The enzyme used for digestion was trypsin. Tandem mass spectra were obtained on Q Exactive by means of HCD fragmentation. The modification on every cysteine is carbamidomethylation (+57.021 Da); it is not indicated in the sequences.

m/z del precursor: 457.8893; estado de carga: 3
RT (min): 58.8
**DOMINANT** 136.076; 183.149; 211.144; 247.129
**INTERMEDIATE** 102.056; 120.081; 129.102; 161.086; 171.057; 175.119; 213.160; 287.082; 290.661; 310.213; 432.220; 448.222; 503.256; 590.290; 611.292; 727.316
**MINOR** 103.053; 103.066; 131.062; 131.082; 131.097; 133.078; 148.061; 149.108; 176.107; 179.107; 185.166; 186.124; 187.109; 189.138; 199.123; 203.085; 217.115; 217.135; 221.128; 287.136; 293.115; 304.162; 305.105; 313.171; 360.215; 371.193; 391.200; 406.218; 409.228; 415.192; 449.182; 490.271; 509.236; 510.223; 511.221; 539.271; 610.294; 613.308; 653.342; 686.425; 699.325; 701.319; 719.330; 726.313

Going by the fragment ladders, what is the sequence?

Precursor (3+) at m/z 457.8893: neutral mass 1370.646 Da.

For the y series, read from the C-terminus and start from water plus a proton (19.018):
y1 175.119: +156.101 = R
y2 304.162: +129.043 = E
y3 432.220: +128.058 = Q
y4 503.256: +71.036 = A
y5 590.290: +87.034 = S
y6 719.330: +129.040 = E
MH+ exceeds the last y ion by 652.32, corresponding to a gap, left open

b series read N-terminus first; origin at a proton (1.007):
b? 391.200: +390.193 = a gap, left open
b? 490.271: +99.071 = V

Given the precursor mass, the b ion at 490.271 and the y ion at 719.330 break bonds that are 163.06 apart: Y

These singly charged ions give only part of the sequence: [390.193 Da]VYESAQER.

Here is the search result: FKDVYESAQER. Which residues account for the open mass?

390.193 = FKD (calculated 390.190)
Peptide mass: 1370.647 Da (calculated).

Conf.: almost certain
Ions assigned: 175.119 y1, 304.162 y2, 432.220 y3, 503.256 y4, 590.290 y5, 719.330 y6, 391.200 b3, 490.271 b4, 287.136 y2-NH3, 415.192 y3-NH3, 701.319 y6-H2O, 102.056 imm. E, 120.081 imm. F, 136.076 imm. Y